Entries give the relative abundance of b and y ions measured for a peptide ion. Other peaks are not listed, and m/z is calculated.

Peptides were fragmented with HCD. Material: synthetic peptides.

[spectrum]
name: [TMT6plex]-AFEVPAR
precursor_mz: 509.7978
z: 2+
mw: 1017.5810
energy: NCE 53
- 175.119 | 100 <y1>
- 246.156 | 5 <y2>
- 301.207 | 90 <b1>
- 343.209 | 31 <y3>
- 442.277 | 21 <y4>
- 448.276 | 74 <b2>
- 571.320 | 2 <y5>
- 577.318 | 82 <b3>
- 676.387 | 5 <b4>
- 718.388 | 2 <y6>

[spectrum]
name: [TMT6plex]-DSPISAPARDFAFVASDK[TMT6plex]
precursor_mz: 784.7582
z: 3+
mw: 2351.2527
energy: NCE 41
- 345.197 | 78 <b1>
- 376.276 | 100 <y1>
- 432.229 | 39 <b2>
- 491.303 | 11 <y2>
- 529.282 | 5 <b3>
- 562.817 | 5 <b9++>
- 578.335 | 24 <y3>
- 620.330 | 13 <b10++>
- 642.366 | 26 <b4>
- 649.372 | 40 <y4>
- 693.864 | 3 <b11++>
- 729.398 | 37 <b5>
- 748.440 | 14 <y5>
- 776.920 | 2 <y12++>
- 800.435 | 34 <b6>
- 802.917 | 11 <b13++>
- 852.451 | 6 <b14++>
- 855.954 | 5 <y14++>
- 887.970 | 2 <b15++>
- 895.509 | 11 <y6>
- 961.023 | 6 <y16++>
- 966.546 | 6 <y7>
- 968.525 | 3 <b8>
- 988.999 | 7 <b17++>
- 1004.539 | 11 <y17++>
- 1113.614 | 5 <y8>
- 1228.641 | 2 <y9>

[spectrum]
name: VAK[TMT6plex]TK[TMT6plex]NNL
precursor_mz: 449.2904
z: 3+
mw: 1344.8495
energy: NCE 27
- 132.102 | 9 <y1>
- 171.113 | 19 <b2>
- 246.145 | 14 <y2>
- 264.689 | 19 <b3++>
- 360.188 | 10 <y3>
- 493.842 | 100 <b5++>
- 528.371 | 35 <b3>
- 550.863 | 59 <b6++>
- 588.379 | 67 <y6++>
- 607.885 | 15 <b7++>
- 623.898 | 29 <y7++>
- 717.446 | 16 <y4>
- 818.493 | 10 <y5>